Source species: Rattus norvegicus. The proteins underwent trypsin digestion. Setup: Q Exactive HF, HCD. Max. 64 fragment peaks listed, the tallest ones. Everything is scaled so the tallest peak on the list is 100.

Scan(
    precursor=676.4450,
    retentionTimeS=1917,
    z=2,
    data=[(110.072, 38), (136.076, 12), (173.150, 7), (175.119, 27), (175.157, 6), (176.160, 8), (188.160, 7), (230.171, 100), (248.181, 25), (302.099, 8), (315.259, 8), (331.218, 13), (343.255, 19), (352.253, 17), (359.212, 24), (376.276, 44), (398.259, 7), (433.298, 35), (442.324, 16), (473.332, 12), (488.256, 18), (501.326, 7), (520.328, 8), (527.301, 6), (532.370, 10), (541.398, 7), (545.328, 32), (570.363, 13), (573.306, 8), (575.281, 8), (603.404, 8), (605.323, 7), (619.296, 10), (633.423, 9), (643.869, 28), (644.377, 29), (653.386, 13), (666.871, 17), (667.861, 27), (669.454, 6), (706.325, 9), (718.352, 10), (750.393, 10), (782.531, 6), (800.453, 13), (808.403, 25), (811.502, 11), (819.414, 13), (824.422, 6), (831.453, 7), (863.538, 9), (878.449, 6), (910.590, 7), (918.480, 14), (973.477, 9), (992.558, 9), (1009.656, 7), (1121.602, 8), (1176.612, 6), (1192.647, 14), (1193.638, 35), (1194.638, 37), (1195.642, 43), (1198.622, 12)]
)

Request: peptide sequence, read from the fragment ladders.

Converting the precursor at m/z 676.4450 (2+) to neutral mass gives 1350.875 Da.

y series, read from the C-terminus, starting from water plus a proton (19.018):
y1 376.276: +357.258 = K(+229.16)
y2 433.298: +57.022 = G
y3 570.363: +137.065 = H
y? 811.502: +241.139 = perhaps L/I + Q (order unknown)
From the final y ion to the whole peptide (MH+): 540.38 = an unresolved gap

b ladder as read from the N-terminus, with a proton (1.007) as the base:
b1 343.255: +342.248 = L/I with the terminal +229.16
b2 442.324: +99.069 = V
b3 541.398: +99.074 = V
b? 669.454: +128.056 = perhaps Q, or A + G (order unknown)
b? 782.531: +113.077 = L/I
Last b -> MH+ - H2O (whole peptide): 551.34 = an unresolved gap

The steps fix [+229.1629]-LVV(128.056 Da)LHGK[+229.1629], where a mass stands for residues that they leave open. Leu and Ile weigh the same, so both are written L.

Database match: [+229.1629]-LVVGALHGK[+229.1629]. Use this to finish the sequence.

GA weighs 128.059, for the gap of 128.056.
Calculated mass 1350.875 Da; observed 1350.875 Da.

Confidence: confident, 99%
Explained peaks: [(376.276, "y1"), (433.298, "y2"), (570.363, "y3"), (811.502, "y6"), (343.255, "b1"), (442.324, "b2"), (541.398, "b3"), (669.454, "b5"), (782.531, "b6"), (315.259, "a1"), (110.072, "imm. H"), (230.171, "cleaved tag")]
Apparently also in the isolation window: [+229.1629]-ELYDAGVK[+229.1629] (2+, m/z 676.90): y3 532.370, y4 603.404, b4 750.393, b6 878.449